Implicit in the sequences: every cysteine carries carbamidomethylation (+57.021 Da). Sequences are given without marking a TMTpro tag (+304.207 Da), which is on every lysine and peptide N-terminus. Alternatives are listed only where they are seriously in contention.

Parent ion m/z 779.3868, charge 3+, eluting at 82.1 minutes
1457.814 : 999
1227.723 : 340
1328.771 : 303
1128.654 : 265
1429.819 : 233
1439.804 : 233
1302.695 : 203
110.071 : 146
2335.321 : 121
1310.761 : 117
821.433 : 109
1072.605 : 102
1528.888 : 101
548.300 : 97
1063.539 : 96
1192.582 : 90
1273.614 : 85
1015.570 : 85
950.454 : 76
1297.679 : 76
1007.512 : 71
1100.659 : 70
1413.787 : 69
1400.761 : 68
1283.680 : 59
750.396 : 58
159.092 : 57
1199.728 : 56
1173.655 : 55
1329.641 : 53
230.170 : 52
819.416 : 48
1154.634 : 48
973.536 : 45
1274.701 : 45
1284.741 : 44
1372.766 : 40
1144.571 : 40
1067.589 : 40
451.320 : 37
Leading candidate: SATGEAWHEIMLSCLGNR
Reliability: 90%
Modifications: only the fixed ones
Monoisotopic mass: 2335.1374 Da
Backbone bonds with an ion: 7 of 17
Precursor neutral mass: 2335.139 Da
Peak labels: y(7) (819.416), y(8) (950.454), y(9) (1063.539), y(10) (1192.582), y(11) (1329.641), b(5) (750.396), b(6) (821.433), b(7) (1007.512), b(8) (1144.571), b(9) (1273.614), imm H (110.071), imm W (159.092)

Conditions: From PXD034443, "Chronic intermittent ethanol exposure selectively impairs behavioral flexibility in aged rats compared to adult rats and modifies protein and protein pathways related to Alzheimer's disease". The sample is from Rattus norvegicus. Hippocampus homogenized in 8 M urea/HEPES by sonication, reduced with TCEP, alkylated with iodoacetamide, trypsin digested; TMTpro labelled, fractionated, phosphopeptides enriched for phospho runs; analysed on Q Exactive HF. Sample conditions: material: hippocampus; time: young adult (8 weeks old at start); tmt mix: ethanol gavage and water gavage rats; fraction: 6. Digestion: trypsin. For these measurements the instrument was Q Exactive HF.